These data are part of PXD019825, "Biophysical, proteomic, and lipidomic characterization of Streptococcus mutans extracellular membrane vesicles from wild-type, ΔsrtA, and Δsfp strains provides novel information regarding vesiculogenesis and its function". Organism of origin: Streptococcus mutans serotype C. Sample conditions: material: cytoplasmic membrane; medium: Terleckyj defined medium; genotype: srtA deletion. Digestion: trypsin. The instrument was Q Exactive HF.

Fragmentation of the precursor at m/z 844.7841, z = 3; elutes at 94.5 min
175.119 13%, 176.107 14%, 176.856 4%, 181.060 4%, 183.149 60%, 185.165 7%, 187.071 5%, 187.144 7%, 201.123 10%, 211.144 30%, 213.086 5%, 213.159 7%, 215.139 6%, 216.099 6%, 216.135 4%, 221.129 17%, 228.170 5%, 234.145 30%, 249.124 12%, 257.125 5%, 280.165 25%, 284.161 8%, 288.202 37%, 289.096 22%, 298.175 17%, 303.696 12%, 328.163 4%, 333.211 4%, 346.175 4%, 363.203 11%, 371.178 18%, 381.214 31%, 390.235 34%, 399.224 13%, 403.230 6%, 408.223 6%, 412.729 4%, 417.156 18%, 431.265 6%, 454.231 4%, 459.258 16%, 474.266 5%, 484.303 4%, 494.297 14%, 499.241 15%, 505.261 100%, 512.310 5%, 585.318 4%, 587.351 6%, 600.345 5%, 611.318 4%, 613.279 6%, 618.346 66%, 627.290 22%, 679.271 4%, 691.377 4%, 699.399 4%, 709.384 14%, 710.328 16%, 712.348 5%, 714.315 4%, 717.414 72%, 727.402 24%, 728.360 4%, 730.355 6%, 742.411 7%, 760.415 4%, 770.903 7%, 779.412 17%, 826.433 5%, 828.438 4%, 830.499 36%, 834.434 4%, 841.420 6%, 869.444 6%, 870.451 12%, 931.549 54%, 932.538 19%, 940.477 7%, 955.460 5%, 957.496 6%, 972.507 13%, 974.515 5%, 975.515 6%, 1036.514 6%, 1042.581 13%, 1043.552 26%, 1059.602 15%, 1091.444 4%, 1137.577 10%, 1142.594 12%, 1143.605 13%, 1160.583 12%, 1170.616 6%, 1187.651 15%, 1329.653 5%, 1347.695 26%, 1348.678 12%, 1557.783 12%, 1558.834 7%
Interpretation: FTPISTISQPIC(cam)QQTIVIN(deam)GVSK, probability 99%
Monoisotopic mass: 2531.3305 Da | Precursor mass error: -0.0 ppm | Explained intensity: 63% | Bond coverage: 16 of 22 | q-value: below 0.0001 | From protein: Asparagine--oxo-acid transaminase (aspB, Q8DTM1) | Stretches of unproven order: F1-T2, S5-I7, S8-Q9, P10-I11, S22-K23
Peaks accounted for: 234.145 -> y2+ | 333.211 -> y3+ | 390.235 -> y4+ | 505.261 -> y5+ | 618.346 -> y6+ | 717.414 -> y7+ | 830.499 -> y8+ | 931.549 -> y9+ | 1059.602 -> y10+ | 1187.651 -> y11+ | 1347.695 -> y12+ | 779.412 -> y14++ | 1142.594 -> y21++ | 249.124 -> b2+ | 346.175 -> b3+ | 459.258 -> b4+ | 760.415 -> b7+ | 975.515 -> b9+ | 216.135 -> y2-H2O+ | 600.345 -> y6-H2O+ | 699.399 -> y7-H2O+ | 1042.581 -> y10-NH3+ | 1170.616 -> y11-NH3+ | 770.903 -> y14-NH3++ | 834.434 -> y15-H2O++ | 328.163 -> b3-H2O+ | 742.411 -> b7-H2O+ | 957.496 -> b9-H2O+ | 221.129 -> a2+ | 431.265 -> a4+ | 183.149 -> internal-PI-CO | 185.165 -> internal-IV-CO | 187.144 -> internal-TI-CO | 201.123 -> internal-IS | 211.144 -> internal-PI | 213.159 -> internal-IV | 215.139 -> internal-TI | 216.099 -> internal-SQ | 257.125 -> internal-QQ | 280.165 -> internal-PIS-H2O | 289.096 -> internal-C(cam)Q | 298.175 -> internal-PIS | 399.224 -> internal-TPIS | 417.156 -> internal-C(cam)QQ | 512.310 -> internal-PISTI | 627.290 -> internal-PIC(cam)QQ